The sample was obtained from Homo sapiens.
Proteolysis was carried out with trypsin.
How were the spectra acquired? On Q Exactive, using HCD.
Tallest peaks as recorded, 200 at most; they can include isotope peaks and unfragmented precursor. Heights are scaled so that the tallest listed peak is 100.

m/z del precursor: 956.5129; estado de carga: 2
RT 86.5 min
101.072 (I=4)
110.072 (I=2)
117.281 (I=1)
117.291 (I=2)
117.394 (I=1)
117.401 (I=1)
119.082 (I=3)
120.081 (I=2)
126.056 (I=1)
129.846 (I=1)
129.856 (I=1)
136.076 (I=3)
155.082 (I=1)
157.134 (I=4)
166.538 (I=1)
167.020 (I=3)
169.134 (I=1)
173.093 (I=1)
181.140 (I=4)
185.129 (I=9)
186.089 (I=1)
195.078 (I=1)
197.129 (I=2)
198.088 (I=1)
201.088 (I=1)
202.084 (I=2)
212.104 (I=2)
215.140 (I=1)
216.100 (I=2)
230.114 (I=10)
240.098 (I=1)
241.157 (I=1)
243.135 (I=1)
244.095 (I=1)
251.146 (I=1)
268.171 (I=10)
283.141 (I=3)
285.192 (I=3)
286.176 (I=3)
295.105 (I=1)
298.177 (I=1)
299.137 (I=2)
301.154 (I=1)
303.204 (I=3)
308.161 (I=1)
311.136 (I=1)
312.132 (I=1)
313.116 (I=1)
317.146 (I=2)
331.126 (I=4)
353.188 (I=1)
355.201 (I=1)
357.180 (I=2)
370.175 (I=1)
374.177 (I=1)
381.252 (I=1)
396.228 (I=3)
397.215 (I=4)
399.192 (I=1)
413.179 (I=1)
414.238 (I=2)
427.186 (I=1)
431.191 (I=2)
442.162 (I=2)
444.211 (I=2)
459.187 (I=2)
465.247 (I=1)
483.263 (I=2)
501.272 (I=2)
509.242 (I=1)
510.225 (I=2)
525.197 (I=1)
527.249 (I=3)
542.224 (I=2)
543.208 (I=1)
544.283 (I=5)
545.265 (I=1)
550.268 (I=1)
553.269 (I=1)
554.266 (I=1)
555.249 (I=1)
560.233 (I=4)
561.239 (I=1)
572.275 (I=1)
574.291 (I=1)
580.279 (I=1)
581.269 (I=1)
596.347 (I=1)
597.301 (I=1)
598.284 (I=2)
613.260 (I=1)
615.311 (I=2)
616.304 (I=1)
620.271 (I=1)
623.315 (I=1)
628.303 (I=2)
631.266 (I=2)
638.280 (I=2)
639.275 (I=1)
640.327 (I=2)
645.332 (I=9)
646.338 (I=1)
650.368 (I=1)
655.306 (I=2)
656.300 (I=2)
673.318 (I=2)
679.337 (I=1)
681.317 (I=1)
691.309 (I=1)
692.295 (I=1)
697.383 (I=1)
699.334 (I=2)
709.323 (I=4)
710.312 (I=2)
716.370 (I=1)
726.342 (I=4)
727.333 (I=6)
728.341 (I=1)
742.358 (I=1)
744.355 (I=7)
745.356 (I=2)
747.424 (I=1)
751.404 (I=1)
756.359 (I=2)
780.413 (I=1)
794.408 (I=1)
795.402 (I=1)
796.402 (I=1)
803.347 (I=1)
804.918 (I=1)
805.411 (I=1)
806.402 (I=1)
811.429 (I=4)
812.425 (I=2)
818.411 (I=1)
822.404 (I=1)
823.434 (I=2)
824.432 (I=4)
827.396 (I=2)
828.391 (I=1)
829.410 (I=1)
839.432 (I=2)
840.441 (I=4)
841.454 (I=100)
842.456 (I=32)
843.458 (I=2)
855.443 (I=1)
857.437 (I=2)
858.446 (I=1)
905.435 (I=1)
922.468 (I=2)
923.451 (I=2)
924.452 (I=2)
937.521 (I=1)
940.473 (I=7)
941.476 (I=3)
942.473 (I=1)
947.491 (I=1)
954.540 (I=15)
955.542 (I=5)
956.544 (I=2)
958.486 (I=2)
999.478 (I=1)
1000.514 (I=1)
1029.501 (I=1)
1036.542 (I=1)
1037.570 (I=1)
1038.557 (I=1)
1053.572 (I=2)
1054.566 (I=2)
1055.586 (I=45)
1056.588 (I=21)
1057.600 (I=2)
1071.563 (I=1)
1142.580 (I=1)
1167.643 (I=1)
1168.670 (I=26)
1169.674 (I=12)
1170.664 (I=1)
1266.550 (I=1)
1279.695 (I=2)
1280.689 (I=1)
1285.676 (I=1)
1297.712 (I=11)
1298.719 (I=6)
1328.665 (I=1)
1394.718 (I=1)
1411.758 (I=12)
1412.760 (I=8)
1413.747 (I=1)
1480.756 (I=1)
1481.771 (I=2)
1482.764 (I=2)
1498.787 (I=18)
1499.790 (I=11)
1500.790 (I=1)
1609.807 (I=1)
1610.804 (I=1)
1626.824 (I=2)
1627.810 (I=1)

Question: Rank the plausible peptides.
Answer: LATQSNEITIPVTFESR(+6) (99%)

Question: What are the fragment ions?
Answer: 181.140 is y1 | 268.171 is y2 | 397.215 is y3 | 544.283 is y4 | 645.332 is y5 | 841.454 is y7 | 954.540 is y8 | 1055.586 is y9 | 1168.670 is y10 | 1297.712 is y11 | 1411.758 is y12 | 1498.787 is y13 | 185.129 is b2 | 286.176 is b3 | 414.238 is b4 | 501.272 is b5 | 615.311 is b6 | 744.355 is b7 | 857.437 is b8 | 958.486 is b9 | 1071.563 is b10 | 251.146 is y2-NH3 | 628.303 is y5-NH3 | 824.432 is y7-NH3 | 1037.570 is y9-H2O | 1038.557 is y9-NH3 | 1279.695 is y11-H2O | 1394.718 is y12-NH3 | 697.383 is y12-H2O^2 | 1481.771 is y13-NH3 | 1609.807 is y14-NH3 | 804.918 is y14-H2O^2 | 855.443 is y15-H2O^2 | 396.228 is b4-H2O | 597.301 is b6-H2O | 598.284 is b6-NH3 | 726.342 is b7-H2O | 727.333 is b7-NH3 | 839.432 is b8-H2O | 940.473 is b9-H2O | 157.134 is a2 | 155.082 is AT-H2O internal | 169.134 is PV-CO internal | 173.093 is AT internal | 197.129 is PV internal | 198.088 is QS-H2O internal | 202.084 is SN internal | 212.104 is TQ-H2O internal | 215.140 is IT internal | 216.100 is QS internal | 230.114 is TQ internal | 243.135 is EI internal | 244.095 is NE internal | 283.141 is ATQ-H2O internal | 298.177 is PVT internal | 299.137 is TQS-H2O internal | 301.154 is ATQ internal | 313.116 is SNE-H2O internal | 317.146 is TQS internal | 331.126 is SNE internal | 357.180 is NEI internal | 431.191 is TQSN internal | 444.211 is SNEI internal | 459.187 is QSNE internal | 574.291 is PVTFE internal | 101.072 is Q immonium | 120.081 is F immonium | 646.338 is y5 M+1 | 728.341 is b7-NH3 M+1 | 745.356 is b7 M+1 | 842.456 is y7 M+1 | 843.458 is y7 M+2 | 858.446 is b8 M+1 | 941.476 is b9-H2O M+1 | 942.473 is b9-H2O M+2 | 955.542 is y8 M+1 | 956.544 is y8 M+2 | 1056.588 is y9 M+1 | 1057.600 is y9 M+2 | 1169.674 is y10 M+1 | 1280.689 is y11-H2O M+1 | 1298.719 is y11 M+1 | 1412.760 is y12 M+1 | 1482.764 is y13-NH3 M+1 | 1499.790 is y13 M+1 | 1500.790 is y13 M+2 | 1610.804 is y14-NH3 M+1

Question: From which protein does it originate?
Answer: Heat shock protein beta-1 (HSPB1, P04792), residues 172 to 188.

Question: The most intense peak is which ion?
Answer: m/z 841.454: y7, the last 7 residues (PVTFESR), charge 1+.

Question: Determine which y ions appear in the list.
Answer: y1, y2, y3, y4, y5, y7, y8, y9, y10, y11, y12 and y13.

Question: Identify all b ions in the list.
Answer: b2, b3, b4, b5, b6, b7, b8, b9 and b10.